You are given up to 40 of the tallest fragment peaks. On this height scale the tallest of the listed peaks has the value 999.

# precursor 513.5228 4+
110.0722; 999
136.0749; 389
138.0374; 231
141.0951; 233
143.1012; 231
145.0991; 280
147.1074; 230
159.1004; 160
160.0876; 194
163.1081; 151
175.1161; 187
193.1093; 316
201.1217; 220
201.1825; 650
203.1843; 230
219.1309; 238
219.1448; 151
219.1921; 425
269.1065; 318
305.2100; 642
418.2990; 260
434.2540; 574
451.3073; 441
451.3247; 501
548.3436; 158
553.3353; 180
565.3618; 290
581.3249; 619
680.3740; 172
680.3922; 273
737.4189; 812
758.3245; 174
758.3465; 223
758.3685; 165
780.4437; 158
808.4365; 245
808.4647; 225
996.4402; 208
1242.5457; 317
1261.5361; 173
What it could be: {"HMEGFGVHTYTLLNK(+304.21)": 0.75}
Measured neutral mass: 2050.062 Da
Fragment assignments:
mz,ion
451.3247,y(1)+
565.3618,y(2)+
269.1065,b(2)+
758.3245,b(7)+
996.4402,b(9)+
548.3436,y(2)-NH3+
1242.5457,b(11)-H2O+
110.0722,imm H
136.0749,imm Y

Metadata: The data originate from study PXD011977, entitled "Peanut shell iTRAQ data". Sample organism: Arachis hypogaea. The sample: run type: fraction series; material: shell; extract: high-pH reversed-phase peptide fraction; itraq channels: mixed treatment conditions. Cleavage enzyme: trypsin. The experiment used TripleTOF 5600 as its mass spectrometer.